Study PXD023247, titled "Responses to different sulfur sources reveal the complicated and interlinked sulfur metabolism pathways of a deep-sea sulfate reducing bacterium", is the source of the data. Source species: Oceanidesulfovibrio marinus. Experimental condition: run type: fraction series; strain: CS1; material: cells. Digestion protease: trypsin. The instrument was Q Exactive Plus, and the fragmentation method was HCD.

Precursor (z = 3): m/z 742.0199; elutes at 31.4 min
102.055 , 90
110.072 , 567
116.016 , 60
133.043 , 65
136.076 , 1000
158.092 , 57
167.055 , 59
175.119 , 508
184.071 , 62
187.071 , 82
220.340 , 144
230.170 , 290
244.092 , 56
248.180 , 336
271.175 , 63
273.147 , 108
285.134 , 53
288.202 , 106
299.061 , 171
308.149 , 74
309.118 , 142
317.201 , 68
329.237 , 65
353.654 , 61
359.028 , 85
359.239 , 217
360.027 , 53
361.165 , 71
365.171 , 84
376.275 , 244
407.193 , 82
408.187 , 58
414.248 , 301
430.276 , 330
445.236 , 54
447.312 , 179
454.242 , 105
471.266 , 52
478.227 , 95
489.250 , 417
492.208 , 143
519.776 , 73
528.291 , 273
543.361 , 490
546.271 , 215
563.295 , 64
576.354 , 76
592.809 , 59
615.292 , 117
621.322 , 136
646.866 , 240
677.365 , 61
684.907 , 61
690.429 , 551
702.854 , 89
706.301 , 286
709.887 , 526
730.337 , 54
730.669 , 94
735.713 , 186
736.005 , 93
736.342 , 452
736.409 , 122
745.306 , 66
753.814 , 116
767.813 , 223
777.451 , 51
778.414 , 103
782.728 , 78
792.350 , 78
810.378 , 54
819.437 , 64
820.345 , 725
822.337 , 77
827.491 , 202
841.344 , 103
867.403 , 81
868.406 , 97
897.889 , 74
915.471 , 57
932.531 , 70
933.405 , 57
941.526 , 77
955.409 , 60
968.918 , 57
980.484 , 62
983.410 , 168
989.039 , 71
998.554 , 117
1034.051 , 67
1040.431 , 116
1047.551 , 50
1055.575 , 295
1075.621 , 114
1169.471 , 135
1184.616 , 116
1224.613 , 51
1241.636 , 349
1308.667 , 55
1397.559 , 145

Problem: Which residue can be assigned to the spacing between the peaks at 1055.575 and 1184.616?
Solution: Difference 129.041, in line with glutamate (E) (residue mass 129.043).

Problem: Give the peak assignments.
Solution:
y(1)+	175.119
y(2)+	288.202
y(3)+	359.239
y(4)+	430.276
y(5)+	543.361
y(6)+	690.429
y(7)+	827.491
y(7)++	414.248
y(8)+	941.526
y(8)++	471.266
y(9)+	998.554
y(10)+	1055.575
y(10)++	528.291
y(11)+	1184.616
y(11)++	592.809
y(12)+	1241.636
y(12)++	621.322
y(13)++	702.854
y(16)++	868.406
b(1)+	317.201
b(3)+	489.250
b(4)+	546.271
b(5)+	706.301
b(6)+	820.345
b(7)+	983.410
b(8)+	1040.431
b(9)+	1169.471
b(12)+	1397.559
b(13)++	767.813
b(14)++	841.344
b(15)++	897.889
b(16)++	933.405
b(17)++	968.918
y(1)-NH3+	158.092
y(2)-NH3+	271.175
y(10)-NH3++	519.776
y(12)-NH3+	1224.613
a(6)+	792.350
a(7)+	955.409
p-NH3+++	736.342
internal-GE	187.071
internal-GEG	244.092
internal-HF	285.134
Imm-E	102.055
Imm-H	110.072
Imm-C(cam)	133.043
Imm-Y	136.076
tag ion	230.170

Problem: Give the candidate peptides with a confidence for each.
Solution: (tmt)-SGDGC(cam)NYGEGGNHFLAALR [99%]

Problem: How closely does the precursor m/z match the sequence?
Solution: By calculation the m/z is 742.0183, which means an error of +2.2 ppm.